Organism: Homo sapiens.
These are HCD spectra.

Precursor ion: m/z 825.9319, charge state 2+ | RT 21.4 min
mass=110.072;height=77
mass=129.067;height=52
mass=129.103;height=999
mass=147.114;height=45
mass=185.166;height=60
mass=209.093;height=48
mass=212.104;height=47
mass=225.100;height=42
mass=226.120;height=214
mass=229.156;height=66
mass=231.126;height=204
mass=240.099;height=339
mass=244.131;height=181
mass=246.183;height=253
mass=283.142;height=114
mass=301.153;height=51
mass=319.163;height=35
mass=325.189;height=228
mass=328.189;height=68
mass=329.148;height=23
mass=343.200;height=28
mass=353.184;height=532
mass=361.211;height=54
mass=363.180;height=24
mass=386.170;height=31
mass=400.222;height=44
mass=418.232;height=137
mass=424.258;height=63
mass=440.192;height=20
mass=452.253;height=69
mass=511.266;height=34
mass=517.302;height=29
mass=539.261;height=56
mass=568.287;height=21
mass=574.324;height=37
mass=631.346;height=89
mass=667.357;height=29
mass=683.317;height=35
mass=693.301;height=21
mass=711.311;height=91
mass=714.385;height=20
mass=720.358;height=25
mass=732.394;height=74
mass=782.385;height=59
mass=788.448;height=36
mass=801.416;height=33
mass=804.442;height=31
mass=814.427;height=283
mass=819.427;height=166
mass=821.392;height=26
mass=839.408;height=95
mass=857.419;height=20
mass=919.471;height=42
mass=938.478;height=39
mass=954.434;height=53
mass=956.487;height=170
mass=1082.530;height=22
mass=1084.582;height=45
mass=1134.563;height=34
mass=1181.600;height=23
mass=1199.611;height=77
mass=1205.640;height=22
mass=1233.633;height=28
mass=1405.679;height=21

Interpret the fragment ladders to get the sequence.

A neutral mass of 1649.849 Da follows from the precursor at m/z 825.9319 with charge 2+.

y series read C-terminus first; origin at water plus a proton (19.018):
y2 246.183: +227.165 = perhaps K + V (order unknown)
y3 361.211: +115.028 = D
y4 418.232: +57.021 = G
y5 517.302: +99.070 = V
y6 574.324: +57.022 = G
y7 631.346: +57.022 = G
y8 732.394: +101.048 = T
y9 819.427: +87.033 = S
y10 956.487: +137.060 = H
y11 1084.582: +128.095 = K
y12 1199.611: +115.029 = D
Subtract the last y ion from the whole peptide (MH+): 451.25 = a gap that this step does not resolve

b series, N-terminal end first, starting from the mass of a proton (1.007):
b? 240.099: +239.092 = a gap that this step does not resolve
b? 353.184: +113.085 = L/I
b? 452.253: +99.069 = V
b? 919.471: +467.218 = a gap that this step does not resolve
b? 1134.563: +215.092 = perhaps N + T, or Q + S (order unknown)
b? 1233.633: +99.070 = V
b? 1405.679: +172.046 = perhaps D + G (order unknown)
Last b ion to whole peptide (MH+, less water): 227.17 = perhaps K + V (order unknown)

Putting the steps together: (239.092 Da)LVDKHSTGGVGD(227.165 Da). This is not a full sequence. L = Leu or Ile.

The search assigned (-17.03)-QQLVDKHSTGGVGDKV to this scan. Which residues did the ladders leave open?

239.092 = (-17.03)-QQ (calculated 239.091)
227.165 = KV (calculated 227.163)
Calculated mass 1649.837 Da; observed 1649.849 Da.

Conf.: high, 99%
Peaks accounted for:
m/z 353.184: b3
m/z 240.099: b2
m/z 814.427: b7-H2O
m/z 246.183: y2
m/z 325.189: a3
m/z 244.131: int. DK
m/z 956.487: y10
m/z 819.427: y9
m/z 418.232: y4
m/z 631.346: y7
m/z 110.072: imm H
m/z 1199.611: y12
m/z 732.394: y8
m/z 452.253: b4
m/z 328.189: int. LVD
m/z 229.156: y2-NH3
m/z 424.258: a4
m/z 361.211: y3
m/z 301.153: int. GDK
m/z 212.104: a2
m/z 1084.582: y11
m/z 400.222: y4-H2O
m/z 919.471: b8
m/z 225.100: int. HS
m/z 938.478: y10-H2O
m/z 574.324: y6
m/z 1134.563: b11
m/z 801.416: y9-H2O
m/z 517.302: y5
m/z 343.200: y3-H2O
m/z 1233.633: b12
m/z 1181.600: y12-H2O
m/z 329.148: int. GVGD
m/z 1205.640: a12
m/z 1405.679: b14
m/z 714.385: y8-H2O